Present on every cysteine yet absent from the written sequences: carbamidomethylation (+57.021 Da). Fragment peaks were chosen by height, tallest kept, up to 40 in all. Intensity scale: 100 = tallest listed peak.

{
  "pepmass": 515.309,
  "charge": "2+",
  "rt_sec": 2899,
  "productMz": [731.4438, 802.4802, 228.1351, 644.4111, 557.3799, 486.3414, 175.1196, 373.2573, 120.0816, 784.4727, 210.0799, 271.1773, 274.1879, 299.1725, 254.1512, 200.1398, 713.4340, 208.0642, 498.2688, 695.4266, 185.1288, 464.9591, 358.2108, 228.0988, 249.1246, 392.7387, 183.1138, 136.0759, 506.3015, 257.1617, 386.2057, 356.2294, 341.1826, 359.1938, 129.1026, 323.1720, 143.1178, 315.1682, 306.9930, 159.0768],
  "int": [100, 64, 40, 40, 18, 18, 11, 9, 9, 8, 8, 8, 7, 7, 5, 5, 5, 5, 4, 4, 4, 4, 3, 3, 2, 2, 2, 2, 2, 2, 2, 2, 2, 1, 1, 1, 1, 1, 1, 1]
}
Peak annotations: 175.1196 = y1 +R, 274.1879 = y2 +V, 373.2573 = y3 +V, 486.3414 = y4 +L, 557.3799 = y5 +A, 644.4111 = y6 +S, 731.4438 = y7 +S, 802.4802 = y8 +A, 228.1351 = b3 +GGL, 299.1725 = b4 +A, 386.2057 = b5 +S, 257.1617 = y2-NH3, 356.2294 = y3-NH3, 713.4340 = y7-H2O, 784.4727 = y8-H2O, 392.7387 = y8-H2O(2+), 200.1398 = a3, 271.1773 = a4, 358.2108 = a5, 506.3015 = p-H2O(2+), 159.0768 = internal AS, 185.1288 = internal LA, 359.1938 = internal LASS
Peptide candidates:
1. GGLASSALVVR | 0.99
Chemical formula: C44H80N14O14 | Theoretical neutral mass: 1028.5978 Da | Matched intensity: 86% | Backbone bonds with an ion: 8 of 10 | Protein match: Amine oxidase [copper-containing] 2 (AOC2, O75106) | Location: 447-457 | Observed mass: 1028.603 Da | Order not shown by the fragments: G1-L3

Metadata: The sample was obtained from Homo sapiens. Dissociation method: HCD.